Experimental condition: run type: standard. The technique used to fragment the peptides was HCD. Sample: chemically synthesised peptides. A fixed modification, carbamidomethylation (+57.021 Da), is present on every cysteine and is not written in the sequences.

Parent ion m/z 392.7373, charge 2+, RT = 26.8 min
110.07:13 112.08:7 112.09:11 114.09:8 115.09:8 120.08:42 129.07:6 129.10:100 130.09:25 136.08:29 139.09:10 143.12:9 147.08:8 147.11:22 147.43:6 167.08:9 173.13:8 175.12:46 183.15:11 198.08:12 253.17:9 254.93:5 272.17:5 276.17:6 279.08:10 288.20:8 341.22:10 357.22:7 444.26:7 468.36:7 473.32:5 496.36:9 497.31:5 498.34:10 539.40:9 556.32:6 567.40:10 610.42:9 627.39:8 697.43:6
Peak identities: [(147.11, "y1"), (341.22, "y3"), (497.31, "y4"), (697.43, "y6"), (444.26, "b4"), (129.10, "y1-H2O"), (130.09, "y1-NH3"), (147.08, "a2"), (112.09, "imm R-NH3")]
Peptide call: SSLRPPK (prob. 0.95)
Modifications: none; Chemical formula: C34H61N11O10; Order not fixed by the main ion series: S2-L3